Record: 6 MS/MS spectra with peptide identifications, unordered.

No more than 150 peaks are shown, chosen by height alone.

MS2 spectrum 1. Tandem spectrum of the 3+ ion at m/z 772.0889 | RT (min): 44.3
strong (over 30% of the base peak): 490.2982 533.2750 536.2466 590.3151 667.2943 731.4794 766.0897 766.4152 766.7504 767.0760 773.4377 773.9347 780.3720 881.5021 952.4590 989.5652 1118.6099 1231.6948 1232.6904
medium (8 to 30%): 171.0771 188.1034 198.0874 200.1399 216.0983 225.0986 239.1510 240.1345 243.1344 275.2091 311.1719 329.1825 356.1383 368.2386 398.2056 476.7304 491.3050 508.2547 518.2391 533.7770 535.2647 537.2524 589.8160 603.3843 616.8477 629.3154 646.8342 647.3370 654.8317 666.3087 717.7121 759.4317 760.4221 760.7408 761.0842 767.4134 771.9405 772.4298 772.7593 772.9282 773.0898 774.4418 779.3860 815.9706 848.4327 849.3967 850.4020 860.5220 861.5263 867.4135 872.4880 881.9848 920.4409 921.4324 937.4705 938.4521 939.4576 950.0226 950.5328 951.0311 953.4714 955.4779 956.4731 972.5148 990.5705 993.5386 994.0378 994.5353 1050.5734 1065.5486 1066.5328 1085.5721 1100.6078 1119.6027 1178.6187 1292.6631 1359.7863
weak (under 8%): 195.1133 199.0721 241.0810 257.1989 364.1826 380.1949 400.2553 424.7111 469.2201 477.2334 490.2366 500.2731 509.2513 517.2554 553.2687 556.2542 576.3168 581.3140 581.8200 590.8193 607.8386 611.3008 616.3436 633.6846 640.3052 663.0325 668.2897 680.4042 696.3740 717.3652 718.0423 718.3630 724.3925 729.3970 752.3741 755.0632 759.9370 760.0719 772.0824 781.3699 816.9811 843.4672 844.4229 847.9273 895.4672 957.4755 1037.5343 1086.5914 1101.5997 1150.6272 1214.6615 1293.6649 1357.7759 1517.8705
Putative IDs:
  QSLSHMLSAKLEEEKLSQKK: firm
Molecular formula: C99H172N28O33S
Calculated monoisotopic mass: 2313.2362 Da
Organism: Homo sapiens
Neutral mass: 2313.245 Da
Residues whose order the peaks leave open: S8-A9, S17-Q18
Peak assignments:
a2 188.1034
b2-H2O 198.0874
b2-NH3 199.0721
int(AK) 200.1399
b2 216.0983
int(SH) 225.0986
int(LE) 243.1344
y2-H2O 257.1989
y2 275.2091
b3-H2O 311.1719
b3 329.1825
int(SHM) 356.1383
b4-H2O 398.2056
int(LSAK) 400.2553
int(LSHM) 469.2201
y4 490.2982
y4 13C 491.3050
int(KLEE) 500.2731
b10-H2O++ 533.2750
b10-H2O++ 13C 533.7770
b5-H2O 535.2647
b5-NH3 536.2466
b5-NH3 13C 537.2524
b5 553.2687
b11-H2O++ 589.8160
b11-NH3++ 590.3151
b11-NH3++ 13C 590.8193
y5 603.3843
y10-NH3++ 607.8386
y10++ 616.3436
y10++ 13C 616.8477
b12-NH3++ 654.8317
b6-H2O 666.3087
b6-NH3 667.2943
y11++ 680.4042
y19+++ 729.3970
y6 731.4794
y13++ 759.4317
y13++ 13C 759.9370
parent-H2O+++ 766.0897
parent-NH3+++ 766.4152
parent-NH3+++ 13C 766.7504
parent+++ 772.0824
b7-H2O 779.3860
b7-NH3 780.3720
b7-NH3 13C 781.3699
y14++ 815.9706
b15-NH3++ 847.9273
b15-NH3++ 13C 848.4327
y7 860.5220
y7 13C 861.5263
b8-NH3 867.4135
y15-H2O++ 872.4880
y15++ 881.5021
b9-NH3 938.4521
b9-NH3 13C 939.4576
y16++ 950.0226
y16++ 13C 950.5328
y16++ 13C2 951.0311
b9 955.4779
b9 13C 956.4731
b9 13C2 957.4755
y8 989.5652
y8 13C 990.5705
y17++ 993.5386
y17++ 13C 994.0378
y17++ 13C2 994.5353
b10-H2O 1065.5486
b10-NH3 1066.5328
y9-H2O 1100.6078
y9 1118.6099
y10-NH3 1214.6615
y10 1231.6948
y10 13C 1232.6904
y11 1359.7863
y13 1517.8705

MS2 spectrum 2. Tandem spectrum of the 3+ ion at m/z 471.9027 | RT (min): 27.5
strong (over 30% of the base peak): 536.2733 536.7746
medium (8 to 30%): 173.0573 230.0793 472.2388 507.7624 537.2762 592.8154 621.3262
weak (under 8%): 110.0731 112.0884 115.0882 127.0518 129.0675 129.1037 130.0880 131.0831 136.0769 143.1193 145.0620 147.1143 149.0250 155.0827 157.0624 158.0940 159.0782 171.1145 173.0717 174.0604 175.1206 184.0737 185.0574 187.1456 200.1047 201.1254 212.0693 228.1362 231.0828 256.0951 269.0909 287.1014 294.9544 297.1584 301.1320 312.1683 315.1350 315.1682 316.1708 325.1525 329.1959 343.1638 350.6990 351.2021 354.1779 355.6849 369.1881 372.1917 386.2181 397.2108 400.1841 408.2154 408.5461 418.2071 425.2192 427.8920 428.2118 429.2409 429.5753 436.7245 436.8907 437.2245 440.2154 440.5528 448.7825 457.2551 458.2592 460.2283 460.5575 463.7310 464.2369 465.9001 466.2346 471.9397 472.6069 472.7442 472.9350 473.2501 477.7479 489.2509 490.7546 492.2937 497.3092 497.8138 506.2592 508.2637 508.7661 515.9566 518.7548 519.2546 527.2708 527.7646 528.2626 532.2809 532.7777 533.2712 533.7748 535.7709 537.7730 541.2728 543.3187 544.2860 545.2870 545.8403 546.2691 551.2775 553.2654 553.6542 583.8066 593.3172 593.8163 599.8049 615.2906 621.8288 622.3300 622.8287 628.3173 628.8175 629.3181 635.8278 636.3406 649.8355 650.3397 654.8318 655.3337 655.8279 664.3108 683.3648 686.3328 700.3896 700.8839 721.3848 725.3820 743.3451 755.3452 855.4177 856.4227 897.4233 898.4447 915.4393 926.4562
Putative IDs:
  DGGLGAAGDRSAGPGR: firm
Molecular formula: C55H92N22O22
Calculated monoisotopic mass: 1412.6757 Da
Organism: Homo sapiens
Neutral mass: 1412.686 Da
Residues whose order the peaks leave open: P14-G15
Peak assignments:
immonium R-NH3 112.0884
int(GA) 129.0675
int(SA-CO) 131.0831
int(GL-CO) 143.1193
a2 145.0620
int(GP) 155.0827
y1-NH3 158.0940
int(SA) 159.0782
int(GL) 171.1145
b2 173.0573
b2 13C 174.0604
y1 175.1206
int(GAA) 200.1047
b3-H2O 212.0693
int(GGL) 228.1362
b3 230.0793
b3 13C 231.0828
y3-NH3 312.1683
int(AAGD) 315.1350
a4 315.1682
a4 13C 316.1708
b4-H2O 325.1525
y3 329.1959
b4 343.1638
y7++ 350.6990
y7++ 13C 351.2021
y4-NH3 369.1881
a5 372.1917
y4 386.2181
b5 400.1841
y8++ 408.2154
y9-NH3++ 428.2118
y9++ 436.7245
y9++ 13C 437.2245
y5 457.2551
y5 13C 458.2592
y10-NH3++ 463.7310
y10-NH3++ 13C 464.2369
parent-H2O+++ 465.9001
y11++ 507.7624
y11++ 13C 508.2637
y11++ 13C2 508.7661
y12-H2O++ 527.2708
y12-NH3++ 527.7646
y12-NH3++ 13C 528.2626
y12++ 536.2733
y12++ 13C 536.7746
y12++ 13C2 537.2762
y12++ 13C3 537.7730
y6 544.2860
y6 13C 545.2870
y13-H2O++ 583.8066
y13++ 592.8154
y13++ 13C 593.3172
y13++ 13C2 593.8163
y14++ 621.3262
y14++ 13C 621.8288
y14++ 13C2 622.3300
y14++ 13C3 622.8287
y15++ 649.8355
y15++ 13C 650.3397
y7-NH3 683.3648
y7 700.3896
y9-NH3 855.4177
y9-NH3 13C 856.4227
y10-NH3 926.4562

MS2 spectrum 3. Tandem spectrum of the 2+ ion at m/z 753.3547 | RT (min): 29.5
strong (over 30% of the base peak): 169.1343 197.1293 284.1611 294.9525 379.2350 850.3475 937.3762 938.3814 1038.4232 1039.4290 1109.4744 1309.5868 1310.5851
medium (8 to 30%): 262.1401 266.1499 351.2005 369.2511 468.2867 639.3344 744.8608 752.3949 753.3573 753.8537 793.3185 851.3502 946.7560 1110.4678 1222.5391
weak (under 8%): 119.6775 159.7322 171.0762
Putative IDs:
  PVSLATSGGSEEEDK: firm
Molecular formula: C61H100N16O28
Calculated monoisotopic mass: 1504.6893 Da
Organism: Homo sapiens
Neutral mass: 1504.695 Da
Residues whose order the peaks leave open: P1-V2, G9-E13, D14-K15
Peak assignments:
a2 169.1343
b2 197.1293
y2 262.1401
b3-H2O 266.1499
b3 284.1611
b4-H2O 379.2350
b5 468.2867
parent++ 753.3573
parent++ 13C 753.8537
y7 793.3185
y8 850.3475
y8 13C 851.3502
y9 937.3762
y9 13C 938.3814
y10 1038.4232
y10 13C 1039.4290
y11 1109.4744
y12 1222.5391
y13 1309.5868
y13 13C 1310.5851

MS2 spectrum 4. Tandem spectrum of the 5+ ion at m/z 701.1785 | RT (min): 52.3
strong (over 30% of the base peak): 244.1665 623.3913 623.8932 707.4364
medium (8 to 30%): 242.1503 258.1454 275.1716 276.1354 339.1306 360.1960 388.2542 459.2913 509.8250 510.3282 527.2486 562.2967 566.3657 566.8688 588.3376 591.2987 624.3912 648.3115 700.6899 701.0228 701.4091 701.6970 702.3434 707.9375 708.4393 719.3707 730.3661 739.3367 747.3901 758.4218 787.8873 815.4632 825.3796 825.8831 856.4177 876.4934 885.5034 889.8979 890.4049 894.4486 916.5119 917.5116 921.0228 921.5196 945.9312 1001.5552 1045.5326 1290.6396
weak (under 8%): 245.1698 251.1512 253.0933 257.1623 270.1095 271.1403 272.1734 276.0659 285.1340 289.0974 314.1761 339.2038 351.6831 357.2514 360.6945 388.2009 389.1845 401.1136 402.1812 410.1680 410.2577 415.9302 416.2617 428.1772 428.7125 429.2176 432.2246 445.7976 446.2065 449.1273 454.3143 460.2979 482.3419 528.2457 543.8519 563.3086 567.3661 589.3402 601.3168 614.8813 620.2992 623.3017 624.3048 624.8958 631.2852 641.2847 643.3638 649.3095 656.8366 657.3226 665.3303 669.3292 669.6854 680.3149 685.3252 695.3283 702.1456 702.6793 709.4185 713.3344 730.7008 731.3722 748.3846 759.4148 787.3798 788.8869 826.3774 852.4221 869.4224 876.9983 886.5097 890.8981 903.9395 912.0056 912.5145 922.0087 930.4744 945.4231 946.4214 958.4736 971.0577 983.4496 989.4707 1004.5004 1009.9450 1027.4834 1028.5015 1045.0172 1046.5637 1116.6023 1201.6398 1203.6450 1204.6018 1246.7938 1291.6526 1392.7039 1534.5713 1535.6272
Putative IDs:
  PKKKPTPIQLNPAPDGSAVNGTSSAETNLEALQK: firm
Molecular formula: C151H253N43O52
Calculated monoisotopic mass: 3500.8475 Da
Organism: Homo sapiens
Neutral mass: 3500.856 Da
Residues whose order the peaks leave open: P1-K4, P5-I8, P12-A13, P14-S17, V19-T22, A25-E26, N28-L29, Q33-K34
Peak assignments:
int(IQ) 242.1503
y2-H2O 257.1623
y2-NH3 258.1454
int(PDG) 270.1095
int(VNG) 271.1403
y2 275.1716
int(PIQ) 339.2038
y3 388.2542
b11+++ 415.9302
b11+++ 13C 416.2617
int(PDGSA) 428.1772
b8++ 445.7976
y4 459.2913
y4 13C 460.2979
b4 482.3419
b9++ 509.8250
b9++ 13C 510.3282
int(PDGSAV) 527.2486
b10++ 566.3657
b10++ 13C 566.8688
b10++ 13C2 567.3661
y5 588.3376
y5 13C 589.3402
b11-NH3++ 614.8813
b11++ 623.3913
b11++ 13C 623.8932
b11++ 13C2 624.3912
b11++ 13C3 624.8958
b13++ 707.4364
b13++ 13C 707.9375
b13++ 13C2 708.4393
y7 815.4632
b17-H2O++ 876.4934
b17-H2O++ 13C 876.9983
b17++ 885.5034
b18-H2O++ 912.0056
b18-H2O++ 13C 912.5145
y8 916.5119
y8 13C 917.5116
b18++ 921.0228
b18++ 13C 921.5196
y21++ 1045.0172
y10 1116.6023
y11 1203.6450
y12 1290.6396
y12 13C 1291.6526
b28-NH3++ 1392.7039

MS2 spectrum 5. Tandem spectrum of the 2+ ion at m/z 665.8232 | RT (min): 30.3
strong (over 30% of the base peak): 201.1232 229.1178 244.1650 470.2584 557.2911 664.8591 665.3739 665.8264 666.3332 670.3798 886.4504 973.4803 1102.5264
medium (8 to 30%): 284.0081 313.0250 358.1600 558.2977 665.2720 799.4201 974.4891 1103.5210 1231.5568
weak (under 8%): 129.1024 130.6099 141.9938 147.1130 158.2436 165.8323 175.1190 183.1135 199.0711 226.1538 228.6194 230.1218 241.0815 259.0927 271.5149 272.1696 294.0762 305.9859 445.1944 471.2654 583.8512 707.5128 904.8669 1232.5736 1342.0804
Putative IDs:
  VEESSEISPEPK: firm
Molecular formula: C56H91N13O24
Calculated monoisotopic mass: 1329.6300 Da
Organism: Homo sapiens
Neutral mass: 1329.632 Da
Residues whose order the peaks leave open: P9-E10
Peak assignments:
y1-H2O 129.1024
y1 147.1130
a2 201.1232
y2-H2O 226.1538
b2 229.1178
b2 13C 230.1218
int(EE-H2O) 241.0815
y2 244.1650
int(EE) 259.0927
b3 358.1600
b4 445.1944
y4 470.2584
y4 13C 471.2654
y5 557.2911
y5 13C 558.2977
y6 670.3798
y7 799.4201
y8 886.4504
y9 973.4803
y9 13C 974.4891
y10 1102.5264
y10 13C 1103.5210
y11 1231.5568

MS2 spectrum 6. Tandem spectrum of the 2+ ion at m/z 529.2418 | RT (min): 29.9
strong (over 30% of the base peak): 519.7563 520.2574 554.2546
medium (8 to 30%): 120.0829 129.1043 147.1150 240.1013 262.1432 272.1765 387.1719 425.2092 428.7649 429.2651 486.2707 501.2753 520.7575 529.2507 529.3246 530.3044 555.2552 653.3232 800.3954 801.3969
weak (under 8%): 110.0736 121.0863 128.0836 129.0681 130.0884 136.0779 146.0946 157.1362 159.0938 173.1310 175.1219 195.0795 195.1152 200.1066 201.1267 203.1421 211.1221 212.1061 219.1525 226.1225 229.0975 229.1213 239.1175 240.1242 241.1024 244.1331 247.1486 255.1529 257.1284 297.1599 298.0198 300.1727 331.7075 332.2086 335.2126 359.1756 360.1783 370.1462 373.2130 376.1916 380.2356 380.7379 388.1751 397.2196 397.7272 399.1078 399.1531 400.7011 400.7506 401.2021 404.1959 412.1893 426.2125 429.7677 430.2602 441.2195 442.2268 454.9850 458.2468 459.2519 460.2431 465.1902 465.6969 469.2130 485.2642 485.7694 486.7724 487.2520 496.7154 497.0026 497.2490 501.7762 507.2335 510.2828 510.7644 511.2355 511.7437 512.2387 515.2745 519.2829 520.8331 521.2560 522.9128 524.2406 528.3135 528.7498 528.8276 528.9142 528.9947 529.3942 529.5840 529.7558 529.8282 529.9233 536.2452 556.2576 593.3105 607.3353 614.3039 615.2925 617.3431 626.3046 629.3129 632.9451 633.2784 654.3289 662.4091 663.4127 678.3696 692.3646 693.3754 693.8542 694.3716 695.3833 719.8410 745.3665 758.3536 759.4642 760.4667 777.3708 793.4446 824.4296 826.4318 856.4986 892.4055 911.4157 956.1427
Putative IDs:
  QQFVEYDK selected as M+1: good
Molecular formula: C48H69N11O16
Calculated monoisotopic mass: 1055.4924 Da
Organism: Homo sapiens
Neutral mass: 1056.469 Da (M+1 peak)
Residues whose order the peaks leave open: none
Peak assignments:
immonium F 120.0829
immonium F 13C 121.0863
y1-H2O 129.1043
y1-NH3 130.0884
immonium Y 136.0779
y1 147.1150
int(VE-CO) 201.1267
int(FV-CO) 219.1525
int(VE) 229.1213
b2-H2O 239.1175
b2-NH3 240.1013
b2-NH3 13C 241.1024
y2-H2O 244.1331
int(FV) 247.1486
b2 257.1284
y2 262.1432
int(FVE) 376.1916
b3-NH3 387.1719
b3-NH3 13C 388.1751
y6++ 400.7011
y6++ 13C 401.2021
b3 404.1959
y3 425.2092
y3 13C 426.2125
parent-H2O++ 519.7563
parent-H2O++ 13C 520.2574
parent-H2O++ 13C2 520.7575
parent-H2O++ 13C3 521.2560
y4-H2O 536.2452
y4 554.2546
y4 13C 555.2552
y4 13C2 556.2576
b5-H2O 614.3039
b5-NH3 615.2925
y5 653.3232
y5 13C 654.3289
b6-H2O 777.3708
y6 800.3954
y6 13C 801.3969
b7-H2O 892.4055

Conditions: The sample under study is from Homo sapiens. Cleavage enzyme: trypsin. Fragmentation technique: HCD.